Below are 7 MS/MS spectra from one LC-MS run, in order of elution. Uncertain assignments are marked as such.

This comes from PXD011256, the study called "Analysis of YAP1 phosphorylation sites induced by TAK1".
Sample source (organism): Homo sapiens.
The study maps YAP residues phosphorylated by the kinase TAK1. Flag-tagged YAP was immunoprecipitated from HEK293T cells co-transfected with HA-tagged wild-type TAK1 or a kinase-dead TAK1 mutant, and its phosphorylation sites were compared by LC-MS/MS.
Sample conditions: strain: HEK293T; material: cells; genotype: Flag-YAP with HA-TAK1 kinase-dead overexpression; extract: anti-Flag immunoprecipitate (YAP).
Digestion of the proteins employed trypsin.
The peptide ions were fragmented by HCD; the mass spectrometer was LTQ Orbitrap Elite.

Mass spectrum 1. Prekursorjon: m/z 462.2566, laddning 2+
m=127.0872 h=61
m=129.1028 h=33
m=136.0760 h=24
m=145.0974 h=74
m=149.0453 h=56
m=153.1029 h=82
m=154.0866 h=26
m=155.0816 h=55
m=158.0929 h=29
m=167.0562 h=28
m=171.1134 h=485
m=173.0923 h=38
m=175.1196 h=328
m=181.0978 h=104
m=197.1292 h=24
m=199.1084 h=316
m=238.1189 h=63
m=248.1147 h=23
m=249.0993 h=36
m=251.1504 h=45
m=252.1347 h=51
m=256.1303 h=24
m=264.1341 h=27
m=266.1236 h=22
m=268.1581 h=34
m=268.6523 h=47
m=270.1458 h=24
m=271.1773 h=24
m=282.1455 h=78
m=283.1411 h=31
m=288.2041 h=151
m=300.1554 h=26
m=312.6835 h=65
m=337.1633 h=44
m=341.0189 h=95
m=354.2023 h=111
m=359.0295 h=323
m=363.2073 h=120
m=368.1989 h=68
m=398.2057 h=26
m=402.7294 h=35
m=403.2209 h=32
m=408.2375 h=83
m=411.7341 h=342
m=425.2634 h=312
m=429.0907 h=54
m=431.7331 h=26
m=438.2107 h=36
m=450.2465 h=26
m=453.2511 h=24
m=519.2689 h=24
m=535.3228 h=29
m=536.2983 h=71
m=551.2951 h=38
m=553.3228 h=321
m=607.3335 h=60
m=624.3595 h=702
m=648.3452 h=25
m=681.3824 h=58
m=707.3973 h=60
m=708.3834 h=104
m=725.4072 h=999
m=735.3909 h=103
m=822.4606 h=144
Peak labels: 175.1196 -> y1 +R, 288.2041 -> y2 +L, 425.2634 -> y3 +H, 553.3228 -> y4 +Q, 624.3595 -> y5 +A, 312.6835 -> y5++, 725.4072 -> y6 +T, 363.2073 -> y6++, 822.4606 -> y7 +P, 411.7341 -> y7++, 199.1084 -> b2 +TP, 300.1554 -> b3 +T, 158.0929 -> y1-NH3, 271.1773 -> y2-NH3, 408.2375 -> y3-NH3, 536.2983 -> y4-NH3, 268.6523 -> y4-NH3++, 607.3335 -> y5-NH3, 707.3973 -> y6-H2O, 708.3834 -> y6-NH3, 354.2023 -> y6-H2O++, 402.7294 -> y7-H2O++, 403.2209 -> y7-NH3++, 181.0978 -> b2-H2O, 282.1455 -> b3-H2O, 171.1134 -> a2, 453.2511 -> prec-H2O++, 145.0974 -> int TA-CO, 155.0816 -> int TA-H2O, 173.0923 -> int TA, 251.1504 -> int HL, 252.1347 -> int PTA-H2O, 266.1236 -> int QH, 270.1458 -> int PTA, 337.1633 -> int AQH, 398.2057 -> int PTAQ, 438.2107 -> int TAQH, 450.2465 -> int AQHL, 648.3452 -> int PTAQHL
First choice: TPTAQHLR
Reliability: 99%
Modified residues: none
Bonds covered: 7 of 7
Organism: Homo sapiens
Termini: one end was not made by the enzyme
Order taken from the database: none

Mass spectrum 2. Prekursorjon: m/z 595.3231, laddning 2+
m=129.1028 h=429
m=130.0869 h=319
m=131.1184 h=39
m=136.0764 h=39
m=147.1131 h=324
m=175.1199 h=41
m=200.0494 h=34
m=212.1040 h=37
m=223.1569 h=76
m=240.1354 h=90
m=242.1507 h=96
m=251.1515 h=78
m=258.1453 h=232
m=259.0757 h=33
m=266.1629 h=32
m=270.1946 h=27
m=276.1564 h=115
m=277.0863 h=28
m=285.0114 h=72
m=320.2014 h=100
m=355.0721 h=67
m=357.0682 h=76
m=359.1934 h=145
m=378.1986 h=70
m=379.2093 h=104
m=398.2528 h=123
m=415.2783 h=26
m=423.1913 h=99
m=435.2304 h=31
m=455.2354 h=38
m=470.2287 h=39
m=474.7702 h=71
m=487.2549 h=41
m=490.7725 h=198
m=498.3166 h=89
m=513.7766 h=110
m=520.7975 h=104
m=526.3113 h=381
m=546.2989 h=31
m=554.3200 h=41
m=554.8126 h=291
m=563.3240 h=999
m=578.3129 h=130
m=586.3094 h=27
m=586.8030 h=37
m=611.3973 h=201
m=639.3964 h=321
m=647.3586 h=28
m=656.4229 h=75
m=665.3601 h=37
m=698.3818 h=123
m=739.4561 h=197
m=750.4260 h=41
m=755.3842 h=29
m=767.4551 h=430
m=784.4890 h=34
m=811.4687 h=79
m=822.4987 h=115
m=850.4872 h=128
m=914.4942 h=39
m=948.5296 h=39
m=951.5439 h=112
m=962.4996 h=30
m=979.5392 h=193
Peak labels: 147.1131 -> y1 +K, 276.1564 -> y2 +E, 423.1913 -> y3 +M(ox), 270.1946 -> b2 +RL, 398.2528 -> b3 +Q, 526.3113 -> b4 +Q, 639.3964 -> b5 +L, 320.2014 -> b5++, 767.4551 -> b6 +Q, 914.4942 -> b7 +M(ox), 129.1028 -> y1-H2O, 130.0869 -> y1-NH3, 258.1453 -> y2-H2O, 359.1934 -> y3-CH4SO, 487.2549 -> y4-CH4SO, 750.4260 -> b6-NH3, 850.4872 -> b7-CH4SO, 979.5392 -> b8-CH4SO, 498.3166 -> a4, 611.3973 -> a5, 739.4561 -> a6, 563.3240 -> prec-CH4SO++
First choice: RLQQLQM(ox)EK
Reliability: 99%
Modified residues: oxidation on M7
Bonds covered: 7 of 8
Organism: Homo sapiens
Termini: one end was not made by the enzyme
Order taken from the database: R1-L2

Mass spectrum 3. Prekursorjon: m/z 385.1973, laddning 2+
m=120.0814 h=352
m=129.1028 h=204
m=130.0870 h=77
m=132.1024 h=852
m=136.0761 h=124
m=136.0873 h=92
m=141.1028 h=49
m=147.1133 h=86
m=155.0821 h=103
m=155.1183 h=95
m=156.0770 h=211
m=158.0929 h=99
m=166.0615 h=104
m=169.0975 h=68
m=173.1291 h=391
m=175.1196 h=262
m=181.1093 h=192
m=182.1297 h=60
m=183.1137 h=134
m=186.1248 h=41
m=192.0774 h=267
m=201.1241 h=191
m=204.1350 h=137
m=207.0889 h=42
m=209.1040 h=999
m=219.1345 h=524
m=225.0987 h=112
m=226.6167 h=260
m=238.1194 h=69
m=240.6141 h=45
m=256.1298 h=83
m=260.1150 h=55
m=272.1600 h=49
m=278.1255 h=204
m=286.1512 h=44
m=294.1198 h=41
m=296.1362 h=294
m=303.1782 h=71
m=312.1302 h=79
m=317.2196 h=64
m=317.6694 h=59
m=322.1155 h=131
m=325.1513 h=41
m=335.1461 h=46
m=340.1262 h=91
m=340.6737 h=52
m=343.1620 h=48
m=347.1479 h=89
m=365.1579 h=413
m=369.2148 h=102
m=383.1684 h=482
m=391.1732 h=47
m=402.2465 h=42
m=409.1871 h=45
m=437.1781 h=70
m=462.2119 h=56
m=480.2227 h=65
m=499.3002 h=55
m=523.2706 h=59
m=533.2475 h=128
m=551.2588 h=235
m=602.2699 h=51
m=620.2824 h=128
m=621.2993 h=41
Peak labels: 132.1024 -> y1 +L, 219.1345 -> y2 +S, 209.1040 -> b2 +AH, 296.1362 -> b3 +S, 383.1684 -> b4 +S, 480.2227 -> b5 +P, 240.6141 -> b5++, 551.2588 -> b6 +A, 201.1241 -> y2-H2O, 272.1600 -> y3-H2O, 369.2148 -> y4-H2O, 340.6737 -> y7-H2O++, 278.1255 -> b3-H2O, 365.1579 -> b4-H2O, 462.2119 -> b5-H2O, 533.2475 -> b6-H2O, 620.2824 -> b7-H2O, 181.1093 -> a2, 141.1028 -> int PA-CO, 169.0975 -> int PA, 207.0889 -> int HS-H2O, 225.0987 -> int HS, 238.1194 -> int SPA-H2O, 256.1298 -> int SPA, 294.1198 -> int HSS-H2O, 312.1302 -> int HSS, 343.1620 -> int SSPA, 409.1871 -> int HSSP
First choice: AHSSPASL
Reliability: 99%
Modified residues: none
Bonds covered: 6 of 7
Organism: Homo sapiens
Termini: one end was not made by the enzyme
Order taken from the database: A1-H2

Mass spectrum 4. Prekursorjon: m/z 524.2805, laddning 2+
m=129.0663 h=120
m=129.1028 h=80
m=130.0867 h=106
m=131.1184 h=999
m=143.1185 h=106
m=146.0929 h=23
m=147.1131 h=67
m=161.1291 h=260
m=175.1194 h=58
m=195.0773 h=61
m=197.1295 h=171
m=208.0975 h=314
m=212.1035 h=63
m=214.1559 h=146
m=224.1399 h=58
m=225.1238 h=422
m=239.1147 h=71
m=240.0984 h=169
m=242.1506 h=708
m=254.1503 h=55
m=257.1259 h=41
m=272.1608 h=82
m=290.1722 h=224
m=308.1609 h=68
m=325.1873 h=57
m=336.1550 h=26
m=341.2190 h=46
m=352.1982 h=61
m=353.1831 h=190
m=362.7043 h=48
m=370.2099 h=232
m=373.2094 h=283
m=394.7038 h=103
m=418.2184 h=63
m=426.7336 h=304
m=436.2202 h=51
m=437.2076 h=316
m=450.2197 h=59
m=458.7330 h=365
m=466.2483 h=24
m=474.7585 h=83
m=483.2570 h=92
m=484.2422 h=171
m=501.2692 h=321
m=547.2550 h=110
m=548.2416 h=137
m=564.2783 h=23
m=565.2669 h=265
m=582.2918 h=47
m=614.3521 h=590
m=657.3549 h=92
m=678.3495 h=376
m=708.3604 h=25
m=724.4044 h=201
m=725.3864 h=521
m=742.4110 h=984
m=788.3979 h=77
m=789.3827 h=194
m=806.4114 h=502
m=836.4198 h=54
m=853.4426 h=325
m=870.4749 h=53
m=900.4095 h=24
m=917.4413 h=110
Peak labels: 147.1131 -> y1 +K, 290.1722 -> y2 +E(me), 437.2076 -> y3 +M(ox), 565.2669 -> y4 +Q, 678.3495 -> y5 +L, 806.4114 -> y6 +Q, 242.1506 -> b2 +LQ, 370.2099 -> b3 +Q, 129.1028 -> y1-H2O, 130.0867 -> y1-NH3, 272.1608 -> y2-H2O, 373.2094 -> y3-CH4SO, 501.2692 -> y4-CH4SO, 547.2550 -> y4-H2O, 548.2416 -> y4-NH3, 614.3521 -> y5-CH4SO, 742.4110 -> y6-CH4SO, 788.3979 -> y6-H2O, 789.3827 -> y6-NH3, 394.7038 -> y6-H2O++, 870.4749 -> y7-CH4SO, 917.4413 -> y7-NH3, 458.7330 -> y7-H2O++, 224.1399 -> b2-H2O, 225.1238 -> b2-NH3, 352.1982 -> b3-H2O, 353.1831 -> b3-NH3, 214.1559 -> a2, 257.1259 -> int QQ
First choice: LQQLQM(ox)E(me)K
Reliability: 90%
Modified residues: oxidation on M6 and methylation on E7
Bonds covered: 6 of 7
Organism: Homo sapiens
Order taken from the database: L1-Q2

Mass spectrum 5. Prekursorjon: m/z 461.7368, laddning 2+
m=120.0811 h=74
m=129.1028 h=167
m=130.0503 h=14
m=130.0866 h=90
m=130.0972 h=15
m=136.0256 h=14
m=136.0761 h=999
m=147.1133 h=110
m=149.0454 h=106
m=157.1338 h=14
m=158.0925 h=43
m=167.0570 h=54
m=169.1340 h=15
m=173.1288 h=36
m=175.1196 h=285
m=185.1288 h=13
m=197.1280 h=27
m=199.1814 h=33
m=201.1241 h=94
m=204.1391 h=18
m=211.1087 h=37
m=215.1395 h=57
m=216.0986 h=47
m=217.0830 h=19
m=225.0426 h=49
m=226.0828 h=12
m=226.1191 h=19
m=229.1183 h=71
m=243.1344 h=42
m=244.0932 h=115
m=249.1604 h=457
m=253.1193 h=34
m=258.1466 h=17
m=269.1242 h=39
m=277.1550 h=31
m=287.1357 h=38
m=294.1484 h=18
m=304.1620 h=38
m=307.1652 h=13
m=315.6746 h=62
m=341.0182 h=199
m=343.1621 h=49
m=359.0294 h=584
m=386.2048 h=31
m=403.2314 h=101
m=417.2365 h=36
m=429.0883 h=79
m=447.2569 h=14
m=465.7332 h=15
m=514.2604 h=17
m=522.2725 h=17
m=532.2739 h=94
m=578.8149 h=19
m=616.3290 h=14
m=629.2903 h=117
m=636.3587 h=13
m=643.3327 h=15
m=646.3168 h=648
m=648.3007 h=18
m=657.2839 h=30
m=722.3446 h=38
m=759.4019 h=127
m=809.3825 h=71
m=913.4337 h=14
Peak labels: 175.1196 -> y1 +R, 304.1620 -> y2 +E, 403.2314 -> y3 +V, 532.2739 -> y4 +E, 646.3168 -> y5 +N, 759.4019 -> y6 +I, 277.1550 -> b2 +YI, 158.0925 -> y1-NH3, 287.1357 -> y2-NH3, 386.2048 -> y3-NH3, 514.2604 -> y4-H2O, 629.2903 -> y5-NH3, 249.1604 -> a2, 201.1241 -> int EV-CO, 211.1087 -> int EV-H2O, 216.0986 -> int NE-CO, 226.0828 -> int NE-H2O, 229.1183 -> int EV, 244.0932 -> int NE, 343.1621 -> int NEV, 136.0761 -> immonium Y
First choice: YINEVER
Reliability: 99%
Modified residues: none
Bonds covered: 6 of 6
Termini: one end was not made by the enzyme
Order taken from the database: none

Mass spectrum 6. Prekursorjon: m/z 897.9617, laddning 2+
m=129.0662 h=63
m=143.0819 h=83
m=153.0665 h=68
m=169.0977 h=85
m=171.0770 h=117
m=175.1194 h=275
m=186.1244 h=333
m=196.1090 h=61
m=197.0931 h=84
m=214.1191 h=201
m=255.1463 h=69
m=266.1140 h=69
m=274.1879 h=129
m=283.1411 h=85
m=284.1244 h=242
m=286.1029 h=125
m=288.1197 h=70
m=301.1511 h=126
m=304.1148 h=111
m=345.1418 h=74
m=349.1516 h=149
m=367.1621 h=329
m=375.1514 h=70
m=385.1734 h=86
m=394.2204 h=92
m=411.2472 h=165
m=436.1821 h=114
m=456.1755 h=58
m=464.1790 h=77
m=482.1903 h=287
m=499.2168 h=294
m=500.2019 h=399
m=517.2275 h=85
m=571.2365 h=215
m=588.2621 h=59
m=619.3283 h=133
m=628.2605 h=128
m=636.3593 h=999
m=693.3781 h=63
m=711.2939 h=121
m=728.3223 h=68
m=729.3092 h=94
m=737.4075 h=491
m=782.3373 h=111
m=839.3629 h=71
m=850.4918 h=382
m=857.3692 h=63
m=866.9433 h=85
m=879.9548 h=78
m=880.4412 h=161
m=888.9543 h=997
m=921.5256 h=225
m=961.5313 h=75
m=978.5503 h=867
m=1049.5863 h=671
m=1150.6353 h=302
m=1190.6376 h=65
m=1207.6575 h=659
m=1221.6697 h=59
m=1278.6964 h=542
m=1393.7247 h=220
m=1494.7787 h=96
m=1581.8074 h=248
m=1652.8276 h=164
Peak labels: no assignments
First choice: not identified

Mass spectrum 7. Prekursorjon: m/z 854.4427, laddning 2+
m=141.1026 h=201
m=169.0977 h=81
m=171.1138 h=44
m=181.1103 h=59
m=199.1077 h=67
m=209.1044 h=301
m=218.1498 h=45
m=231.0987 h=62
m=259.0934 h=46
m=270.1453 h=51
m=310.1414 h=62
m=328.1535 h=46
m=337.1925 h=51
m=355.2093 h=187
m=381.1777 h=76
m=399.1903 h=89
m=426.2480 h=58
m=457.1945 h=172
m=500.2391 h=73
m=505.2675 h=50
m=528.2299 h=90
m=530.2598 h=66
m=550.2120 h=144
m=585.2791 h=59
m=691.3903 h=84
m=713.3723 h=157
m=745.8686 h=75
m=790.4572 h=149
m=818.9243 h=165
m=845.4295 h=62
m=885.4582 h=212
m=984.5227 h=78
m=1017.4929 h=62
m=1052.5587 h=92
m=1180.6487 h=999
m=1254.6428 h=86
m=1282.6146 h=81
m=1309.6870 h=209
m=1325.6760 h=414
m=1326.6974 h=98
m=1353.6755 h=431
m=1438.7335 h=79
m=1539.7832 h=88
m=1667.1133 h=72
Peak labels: no assignments
First choice: not identified